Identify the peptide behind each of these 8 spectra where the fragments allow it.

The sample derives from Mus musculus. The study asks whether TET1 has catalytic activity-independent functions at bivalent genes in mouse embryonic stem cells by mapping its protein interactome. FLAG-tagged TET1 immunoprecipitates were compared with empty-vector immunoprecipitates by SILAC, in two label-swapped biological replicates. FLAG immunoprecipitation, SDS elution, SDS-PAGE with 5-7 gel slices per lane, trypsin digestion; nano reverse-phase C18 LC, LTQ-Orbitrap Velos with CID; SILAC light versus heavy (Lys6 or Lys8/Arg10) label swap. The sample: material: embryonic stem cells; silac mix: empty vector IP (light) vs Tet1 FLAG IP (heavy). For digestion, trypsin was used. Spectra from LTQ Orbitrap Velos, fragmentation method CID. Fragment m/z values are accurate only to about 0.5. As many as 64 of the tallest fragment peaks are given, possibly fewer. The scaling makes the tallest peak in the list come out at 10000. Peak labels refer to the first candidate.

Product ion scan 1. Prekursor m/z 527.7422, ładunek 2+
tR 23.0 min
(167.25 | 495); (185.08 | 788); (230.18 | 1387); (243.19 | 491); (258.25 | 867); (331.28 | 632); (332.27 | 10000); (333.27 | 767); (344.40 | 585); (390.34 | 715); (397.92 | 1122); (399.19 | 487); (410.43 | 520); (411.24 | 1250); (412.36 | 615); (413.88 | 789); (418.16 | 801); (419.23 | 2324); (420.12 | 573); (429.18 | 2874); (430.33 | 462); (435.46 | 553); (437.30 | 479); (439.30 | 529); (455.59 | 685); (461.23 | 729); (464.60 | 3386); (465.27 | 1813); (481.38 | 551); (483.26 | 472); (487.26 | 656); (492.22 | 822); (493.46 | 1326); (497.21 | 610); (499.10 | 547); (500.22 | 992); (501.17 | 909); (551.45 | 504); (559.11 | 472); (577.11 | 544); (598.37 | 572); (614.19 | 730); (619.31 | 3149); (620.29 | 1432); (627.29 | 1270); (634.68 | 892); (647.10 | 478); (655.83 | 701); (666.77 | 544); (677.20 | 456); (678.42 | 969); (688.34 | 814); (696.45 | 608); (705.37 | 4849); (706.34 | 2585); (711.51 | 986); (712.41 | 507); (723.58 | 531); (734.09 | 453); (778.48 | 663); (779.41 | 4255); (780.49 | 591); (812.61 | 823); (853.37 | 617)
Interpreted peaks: 167.25 (y1-H2O) | 185.08 (y1) | 258.25 (b2-H2O) | 332.27 (y2) | 418.16 (b3-H2O) | 419.23 (b3-NH3) | 420.12 (b3-NH3 isotope) | 461.23 (y3) | 500.22 (y4-H2O) | 619.31 (y5) | 620.29 (y5 isotope) | 705.37 (b6-H2O) | 779.41 (y6) | 780.49 (y6 isotope) | 853.37 (b7-NH3)
Sequence: QFC(cam)TGEFR(+10) (99%)
Modifications: carbamidomethylation on C3 and a heavy SILAC label on R8 | Monoisotopic mass: 1053.4577 Da | Intensity explained: 44% | Bond coverage: 5 of 7 | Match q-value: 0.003

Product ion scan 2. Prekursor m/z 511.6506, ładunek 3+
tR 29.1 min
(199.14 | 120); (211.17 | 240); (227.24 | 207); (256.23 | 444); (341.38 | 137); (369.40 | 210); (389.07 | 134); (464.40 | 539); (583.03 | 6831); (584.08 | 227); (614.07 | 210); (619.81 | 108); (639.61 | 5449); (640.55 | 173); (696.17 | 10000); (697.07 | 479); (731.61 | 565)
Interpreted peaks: 256.23 (b3) | 369.40 (b4) | 583.03 (y10^2) | 639.61 (y11^2) | 696.17 (y12^2) | 731.61 (y13^2)
Sequence: AAILPTSIFLTNK(+8)K(+8) (90%)
Modifications: a heavy SILAC label on K13 and a heavy SILAC label on K14 | Monoisotopic mass: 1531.9309 Da | Intensity explained: 90% | Bond coverage: 4 of 13 | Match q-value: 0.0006

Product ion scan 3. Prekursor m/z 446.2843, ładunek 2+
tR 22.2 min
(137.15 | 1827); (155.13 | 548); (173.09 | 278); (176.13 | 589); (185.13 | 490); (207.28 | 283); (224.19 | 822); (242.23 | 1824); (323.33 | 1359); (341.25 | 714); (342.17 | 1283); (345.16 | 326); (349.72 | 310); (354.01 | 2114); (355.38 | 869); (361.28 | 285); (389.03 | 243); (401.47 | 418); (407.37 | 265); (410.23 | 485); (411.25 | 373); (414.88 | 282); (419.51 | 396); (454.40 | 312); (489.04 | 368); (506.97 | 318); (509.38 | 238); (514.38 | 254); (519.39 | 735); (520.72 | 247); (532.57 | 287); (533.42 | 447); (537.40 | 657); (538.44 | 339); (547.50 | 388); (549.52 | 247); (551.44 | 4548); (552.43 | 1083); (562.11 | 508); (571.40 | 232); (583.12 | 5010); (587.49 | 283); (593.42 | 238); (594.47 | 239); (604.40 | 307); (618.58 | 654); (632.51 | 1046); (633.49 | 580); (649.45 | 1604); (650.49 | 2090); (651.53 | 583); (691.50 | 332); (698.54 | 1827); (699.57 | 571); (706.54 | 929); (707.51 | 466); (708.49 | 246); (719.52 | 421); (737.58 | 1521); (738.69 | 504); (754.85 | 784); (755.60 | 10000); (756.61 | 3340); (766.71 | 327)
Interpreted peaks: 137.15 (y1-H2O) | 155.13 (y1) | 176.13 (b2-H2O) | 224.19 (y2-H2O) | 242.23 (y2) | 323.33 (b3-H2O) | 341.25 (b3) | 355.38 (y3) | 454.40 (y4) | 509.38 (a5) | 519.39 (b5-H2O) | 533.42 (y5-H2O) | 537.40 (b5) | 551.44 (y5) | 552.43 (y5 isotope) | 632.51 (b6-H2O) | 650.49 (b6) | 651.53 (b6 isotope) | 698.54 (y6) | 699.57 (y6 isotope) | 719.52 (b7-H2O) | 737.58 (b7) | 738.69 (b7 isotope) | 755.60 (y7) | 756.61 (y7 isotope)
Sequence: K(+8)GFPVLSK(+8) (99%)
Modifications: a heavy SILAC label on K1 and a heavy SILAC label on K8 | Monoisotopic mass: 890.5560 Da | Intensity explained: 63% | Bond coverage: 7 of 7 | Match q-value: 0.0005

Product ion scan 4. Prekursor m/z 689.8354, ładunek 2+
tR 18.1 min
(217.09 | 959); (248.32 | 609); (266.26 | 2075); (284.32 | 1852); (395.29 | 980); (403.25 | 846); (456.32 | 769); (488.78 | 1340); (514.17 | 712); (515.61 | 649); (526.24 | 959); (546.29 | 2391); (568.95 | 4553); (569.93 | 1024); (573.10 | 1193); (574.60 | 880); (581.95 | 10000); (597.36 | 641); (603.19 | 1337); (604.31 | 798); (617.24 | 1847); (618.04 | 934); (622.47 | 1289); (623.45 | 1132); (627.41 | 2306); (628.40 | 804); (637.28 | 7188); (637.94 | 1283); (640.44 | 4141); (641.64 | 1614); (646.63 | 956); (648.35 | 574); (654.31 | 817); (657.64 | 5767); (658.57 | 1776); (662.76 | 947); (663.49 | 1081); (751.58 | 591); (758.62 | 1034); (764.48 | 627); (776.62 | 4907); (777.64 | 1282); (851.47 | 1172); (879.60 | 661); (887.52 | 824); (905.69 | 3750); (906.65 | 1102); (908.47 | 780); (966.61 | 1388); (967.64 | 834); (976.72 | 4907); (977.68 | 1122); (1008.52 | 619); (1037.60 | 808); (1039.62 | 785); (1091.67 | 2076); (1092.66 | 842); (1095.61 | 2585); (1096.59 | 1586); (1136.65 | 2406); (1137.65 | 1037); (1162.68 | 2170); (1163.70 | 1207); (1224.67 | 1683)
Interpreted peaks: 217.09 (b2) | 266.26 (y2-H2O) | 284.32 (y2) | 395.29 (y3-H2O) | 403.25 (b4) | 456.32 (b5-H2O) | 581.95 (y10^2) | 603.19 (b6) | 622.47 (y5-H2O) | 640.44 (y5) | 641.64 (y5 isotope) | 646.63 (y11^2) | 776.62 (y6) | 777.64 (y6 isotope) | 905.69 (y7) | 906.65 (y7 isotope) | 966.61 (b9) | 967.64 (b9 isotope) | 976.72 (y8) | 977.68 (y8 isotope) | 1091.67 (y9) | 1092.66 (y9 isotope) | 1095.61 (b10) | 1096.59 (b10 isotope) | 1162.68 (y10) | 1163.70 (y10 isotope) | 1224.67 (b11)
Sequence: SEADAEK(+8)NLEEK(+8) (99%)
Modifications: a heavy SILAC label on K7 and a heavy SILAC label on K12 | Monoisotopic mass: 1377.6595 Da | Intensity explained: 52% | Bond coverage: 10 of 11 | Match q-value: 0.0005

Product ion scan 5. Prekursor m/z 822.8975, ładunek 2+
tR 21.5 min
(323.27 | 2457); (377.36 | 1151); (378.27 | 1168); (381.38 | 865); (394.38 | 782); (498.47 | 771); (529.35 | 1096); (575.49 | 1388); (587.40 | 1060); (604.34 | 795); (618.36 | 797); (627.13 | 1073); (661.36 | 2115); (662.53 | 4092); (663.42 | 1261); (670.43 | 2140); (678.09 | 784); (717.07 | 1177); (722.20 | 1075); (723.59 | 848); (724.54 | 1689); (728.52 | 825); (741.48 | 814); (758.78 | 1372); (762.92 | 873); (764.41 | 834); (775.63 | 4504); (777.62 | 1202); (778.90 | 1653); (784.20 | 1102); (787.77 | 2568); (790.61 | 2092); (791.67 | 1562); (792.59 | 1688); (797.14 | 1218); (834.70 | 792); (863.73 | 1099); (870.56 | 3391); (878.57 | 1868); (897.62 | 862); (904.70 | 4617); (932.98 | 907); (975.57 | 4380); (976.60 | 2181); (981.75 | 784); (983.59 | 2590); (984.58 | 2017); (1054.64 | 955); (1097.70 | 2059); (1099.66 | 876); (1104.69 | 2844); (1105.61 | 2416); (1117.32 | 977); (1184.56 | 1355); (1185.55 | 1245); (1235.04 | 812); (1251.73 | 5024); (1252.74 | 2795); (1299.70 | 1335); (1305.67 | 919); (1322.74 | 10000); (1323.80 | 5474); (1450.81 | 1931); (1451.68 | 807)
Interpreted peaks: 323.27 (b2) | 377.36 (b3-NH3) | 394.38 (b3) | 575.49 (y5) | 662.53 (y6) | 663.42 (y6 isotope) | 670.43 (b5) | 741.48 (b6) | 775.63 (y7) | 870.56 (b7) | 904.70 (y8) | 975.57 (y9) | 976.60 (y9 isotope) | 983.59 (b8) | 984.58 (b8 isotope) | 1104.69 (y10) | 1105.61 (y10 isotope) | 1251.73 (y11) | 1252.74 (y11 isotope) | 1322.74 (y12) | 1323.80 (y12 isotope) | 1450.81 (y13) | 1451.68 (y13 isotope)
Sequence: (cam)-HQAFEAELSANQSR (55%); or H(cam)QAFEAELSANQSR (35%)

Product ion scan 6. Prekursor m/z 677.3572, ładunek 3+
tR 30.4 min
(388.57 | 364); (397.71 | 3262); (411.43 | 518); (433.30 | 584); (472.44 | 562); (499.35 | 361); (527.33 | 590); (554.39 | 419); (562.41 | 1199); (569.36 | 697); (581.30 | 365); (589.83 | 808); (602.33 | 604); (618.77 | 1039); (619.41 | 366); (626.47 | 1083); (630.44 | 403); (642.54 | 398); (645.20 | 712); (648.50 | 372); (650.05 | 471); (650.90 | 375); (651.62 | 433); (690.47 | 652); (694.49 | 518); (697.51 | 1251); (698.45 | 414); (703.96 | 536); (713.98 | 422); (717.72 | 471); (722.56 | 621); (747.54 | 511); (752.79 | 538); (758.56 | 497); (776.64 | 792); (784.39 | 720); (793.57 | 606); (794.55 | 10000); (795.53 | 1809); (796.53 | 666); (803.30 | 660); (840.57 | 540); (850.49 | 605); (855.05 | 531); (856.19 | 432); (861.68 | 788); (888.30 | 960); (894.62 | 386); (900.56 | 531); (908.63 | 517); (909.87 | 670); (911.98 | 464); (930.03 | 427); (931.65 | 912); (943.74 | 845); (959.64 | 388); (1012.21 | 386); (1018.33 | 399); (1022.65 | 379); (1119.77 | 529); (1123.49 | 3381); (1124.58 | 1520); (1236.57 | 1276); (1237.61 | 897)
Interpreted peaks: 397.71 (y8^2) | 527.33 (y5) | 562.41 (b10^2) | 618.77 (b11^2) | 626.47 (y6) | 697.51 (y7) | 698.45 (y7 isotope) | 794.55 (y8) | 795.53 (y8 isotope) | 888.30 (b17^2) | 1022.65 (y10) | 1123.49 (b10) | 1124.58 (b10 isotope) | 1236.57 (b11) | 1237.61 (b11 isotope)
Sequence: LVSQDNFGFDLPAVEAATK(+8) (90%)
Modifications: a heavy SILAC label on K19 | Monoisotopic mass: 2029.0248 Da | Intensity explained: 52% | Bond coverage: 7 of 18 | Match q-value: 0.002

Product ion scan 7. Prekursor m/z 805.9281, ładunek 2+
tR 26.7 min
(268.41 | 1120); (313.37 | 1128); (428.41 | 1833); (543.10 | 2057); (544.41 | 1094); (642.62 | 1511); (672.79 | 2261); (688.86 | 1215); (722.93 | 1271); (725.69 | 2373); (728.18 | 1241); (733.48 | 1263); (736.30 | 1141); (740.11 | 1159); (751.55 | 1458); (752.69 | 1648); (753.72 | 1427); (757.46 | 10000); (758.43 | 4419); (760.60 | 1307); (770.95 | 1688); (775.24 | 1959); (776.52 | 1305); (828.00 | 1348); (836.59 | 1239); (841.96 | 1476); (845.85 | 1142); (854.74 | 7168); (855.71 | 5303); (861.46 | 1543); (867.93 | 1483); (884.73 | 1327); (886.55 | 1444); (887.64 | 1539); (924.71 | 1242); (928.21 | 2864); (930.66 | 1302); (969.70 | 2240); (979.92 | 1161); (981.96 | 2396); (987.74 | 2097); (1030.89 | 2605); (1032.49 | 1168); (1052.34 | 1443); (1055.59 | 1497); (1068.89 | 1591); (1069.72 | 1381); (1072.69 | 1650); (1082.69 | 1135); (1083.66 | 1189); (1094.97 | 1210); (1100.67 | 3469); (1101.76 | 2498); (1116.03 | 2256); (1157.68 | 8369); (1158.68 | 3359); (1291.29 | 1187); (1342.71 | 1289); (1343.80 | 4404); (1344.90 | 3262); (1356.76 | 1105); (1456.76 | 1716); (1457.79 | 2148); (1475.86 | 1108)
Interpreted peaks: 268.41 (y2) | 428.41 (b3) | 642.62 (b5) | 725.69 (y6) | 757.46 (b6) | 758.43 (b6 isotope) | 836.59 (y7-H2O) | 854.74 (y7) | 886.55 (b7) | 969.70 (y8) | 987.74 (b8) | 1072.69 (a9) | 1082.69 (b9-H2O) | 1083.66 (b9-NH3) | 1100.67 (b9) | 1101.76 (b9 isotope) | 1157.68 (b10) | 1158.68 (b10 isotope) | 1343.80 (b11) | 1344.90 (b11 isotope) | 1456.76 (b12)
Sequence: FNR(+10)DVDETIGWIK(+8) (99%)
Modifications: a heavy SILAC label on R3 and a heavy SILAC label on K13 | Monoisotopic mass: 1609.8219 Da | Intensity explained: 49% | Bond coverage: 9 of 12 | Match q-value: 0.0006

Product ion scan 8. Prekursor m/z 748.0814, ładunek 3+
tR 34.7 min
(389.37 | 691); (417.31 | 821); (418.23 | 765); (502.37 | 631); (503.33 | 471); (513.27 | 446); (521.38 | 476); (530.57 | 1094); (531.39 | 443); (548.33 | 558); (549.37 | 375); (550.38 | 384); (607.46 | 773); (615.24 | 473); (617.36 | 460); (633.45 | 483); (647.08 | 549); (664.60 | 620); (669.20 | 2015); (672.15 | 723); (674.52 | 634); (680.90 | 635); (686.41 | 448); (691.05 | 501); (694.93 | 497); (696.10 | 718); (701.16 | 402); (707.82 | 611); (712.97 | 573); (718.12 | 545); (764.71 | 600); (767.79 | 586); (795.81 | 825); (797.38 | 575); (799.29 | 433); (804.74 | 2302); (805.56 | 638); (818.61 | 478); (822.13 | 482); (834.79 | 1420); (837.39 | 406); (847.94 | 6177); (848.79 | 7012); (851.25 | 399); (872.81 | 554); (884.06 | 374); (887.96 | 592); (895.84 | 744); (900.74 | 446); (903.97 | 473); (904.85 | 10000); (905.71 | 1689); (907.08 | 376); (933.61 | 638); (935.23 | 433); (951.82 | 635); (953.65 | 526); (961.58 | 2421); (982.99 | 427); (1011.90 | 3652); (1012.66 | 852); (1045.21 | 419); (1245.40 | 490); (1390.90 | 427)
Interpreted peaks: 417.31 (b4-H2O) | 548.33 (b5) | 617.36 (b6-H2O) | 669.20 (y18-NH3^3 or y18-H2O^3) | 795.81 (y14-H2O^2 or y14-NH3^2) | 804.74 (y14^2) | 834.79 (y7) | 847.94 (y15^2) | 904.85 (y16^2) | 933.61 (y8) | 1011.90 (y18^2)
Sequence: GYTLLSEGIDEMVGIIYK(+8)PK(+8) (90%)
Modifications: a heavy SILAC label on K18 and a heavy SILAC label on K20 | Monoisotopic mass: 2241.1938 Da | Intensity explained: 43% | Bond coverage: 6 of 19 | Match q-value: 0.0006